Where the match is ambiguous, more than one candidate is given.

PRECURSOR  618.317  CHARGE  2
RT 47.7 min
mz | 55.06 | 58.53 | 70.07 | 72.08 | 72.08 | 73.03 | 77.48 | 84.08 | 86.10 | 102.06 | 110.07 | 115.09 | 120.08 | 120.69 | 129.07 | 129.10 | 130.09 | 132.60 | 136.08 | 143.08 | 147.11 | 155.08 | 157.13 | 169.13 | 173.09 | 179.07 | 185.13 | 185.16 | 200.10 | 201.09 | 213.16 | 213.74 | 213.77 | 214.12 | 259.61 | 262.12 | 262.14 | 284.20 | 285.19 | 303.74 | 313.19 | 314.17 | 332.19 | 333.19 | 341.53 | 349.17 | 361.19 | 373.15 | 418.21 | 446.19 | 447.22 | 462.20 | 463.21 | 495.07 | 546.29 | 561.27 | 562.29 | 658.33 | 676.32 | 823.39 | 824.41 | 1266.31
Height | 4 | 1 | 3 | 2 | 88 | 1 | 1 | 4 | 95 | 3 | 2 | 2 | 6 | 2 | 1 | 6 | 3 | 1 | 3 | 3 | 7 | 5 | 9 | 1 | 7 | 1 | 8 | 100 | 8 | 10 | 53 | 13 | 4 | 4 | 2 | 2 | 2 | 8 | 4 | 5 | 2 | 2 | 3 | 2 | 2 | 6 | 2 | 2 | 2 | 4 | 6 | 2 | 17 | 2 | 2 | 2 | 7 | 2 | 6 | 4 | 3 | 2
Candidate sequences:
  VLAEFNVNSDK [99%]
Modifications: none | Bond coverage: 9 of 10 | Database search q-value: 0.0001 | Organism: Fructobacillus tropaeoli | Observed mass: 1234.619 Da
Peak identities:
72.08 immonium V
84.08 immonium K-17
86.10 immonium L/I
102.06 immonium E
120.08 immonium F
129.10 y1-18
130.09 y1-17
147.11 y1
157.13 internal LA-28
173.09 internal AE-28
185.13 internal LA
185.16 a2
201.09 internal AE
213.16 b2
214.12 internal NV
262.12 internal FN
262.14 y2
284.20 b3
314.17 internal LAE
349.17 y3
361.19 internal FNV
446.19 y4-17
462.20 internal AEFN
463.21 y4
562.29 y5
676.32 y6
823.39 y7

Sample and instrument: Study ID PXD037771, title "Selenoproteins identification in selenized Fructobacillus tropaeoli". This sample is of Fructobacillus tropaeoli origin. Sample details: strain: CRL 2034; material: cell-free extract; medium: MRSf; time: 24 h growth; extract: size-exclusion chromatography selenium peak fraction, trypsin digest. Proteolysis was carried out with trypsin. MS2 spectra: HCD, acquired on Q Exactive HF.